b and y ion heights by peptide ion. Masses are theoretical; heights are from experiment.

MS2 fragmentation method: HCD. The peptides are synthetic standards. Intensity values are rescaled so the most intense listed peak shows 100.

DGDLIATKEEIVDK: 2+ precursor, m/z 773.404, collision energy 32
147.113 38 y1
173.056 4 b2
262.140 34 y2
288.083 100 b3
361.208 12 y3
401.167 58 b4
474.292 6 y4
514.251 6 b5
516.782 6 y9 2+
585.288 6 b6
603.335 42 y5
629.866 12 y11 2+
715.891 14 y13 2+
732.377 52 y6
860.472 12 y7
943.473 12 b9
961.520 38 y8
1032.557 98 y9
1072.516 16 b10
1145.641 28 y10
1185.600 6 b11
1284.668 4 b12

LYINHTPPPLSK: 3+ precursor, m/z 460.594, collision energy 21
147.113 1 y1
234.145 2 y2
277.155 25 b2
319.697 10 y6 2+
321.174 2 b5 2+
370.221 2 y7 2+
371.698 9 b6 2+
438.751 8 y8 2+
444.282 3 y4
495.772 12 y9 2+
541.334 7 y5
552.314 100 y10 2+
633.846 64 y11 2+
638.387 30 y6
641.341 2 b5
739.435 5 y7
742.388 3 b6

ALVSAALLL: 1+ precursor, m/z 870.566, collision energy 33
185.128 39 b2
245.186 11 y2
284.197 20 b3
358.270 2 y3
371.229 14 b4
442.266 43 b5
513.303 100 b6
626.387 28 b7
739.471 3 b8

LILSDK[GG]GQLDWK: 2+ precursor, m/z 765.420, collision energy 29
147.113 15 y1
227.175 100 b2
333.192 53 y2
340.259 11 b3
448.219 16 y3
494.764 6 y7 2+
552.278 9 y8 2+
561.303 15 y4
595.794 29 y9 2+
652.336 75 y10 2+
689.362 6 y5
708.878 17 y11 2+
746.383 47 y6
784.456 8 b6
969.536 4 b8
988.521 27 y7
1082.620 3 b9
1103.548 29 y8
1190.580 90 y9
1197.647 12 b10
1303.664 63 y10

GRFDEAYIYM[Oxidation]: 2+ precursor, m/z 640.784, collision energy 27
166.053 61 y1
329.117 100 y2
420.188 4 b7 2+
442.201 7 y3
476.225 4 b4
476.730 2 b8 2+
605.268 6 b5
676.301 10 y5
839.368 42 b7
952.452 63 b8
1115.516 22 b9

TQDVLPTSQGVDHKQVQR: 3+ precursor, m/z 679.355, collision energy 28
175.119 2 y1
230.114 33 b2
303.178 1 y2
345.140 32 b3
398.233 4 y6 2+
402.246 1 y3
444.209 18 b4
530.305 8 y4
557.293 4 b5
641.337 6 y11 2+
658.399 1 y5
691.860 4 y12 2+
740.387 100 y13 2+
795.458 11 y6
796.929 35 y14 2+
846.463 10 y15 2+
903.977 32 y16 2+
910.485 6 y7
1066.575 6 y9
1479.766 1 y13

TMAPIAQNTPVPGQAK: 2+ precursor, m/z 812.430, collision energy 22
147.113 2 y1
218.150 3 y2
233.095 6 b2
304.133 7 b3
401.185 3 b4
500.283 49 y5
514.269 5 b5
585.307 7 b6
660.867 100 y13 2+
696.386 58 y14 2+
713.365 4 b7
797.452 5 y8
827.408 3 b8
911.495 10 y9
928.456 7 b9
1039.553 10 y10
1110.590 14 y11
1124.577 22 b11
1223.674 2 y12
1320.727 10 y13
1391.764 3 y14
1406.710 2 b14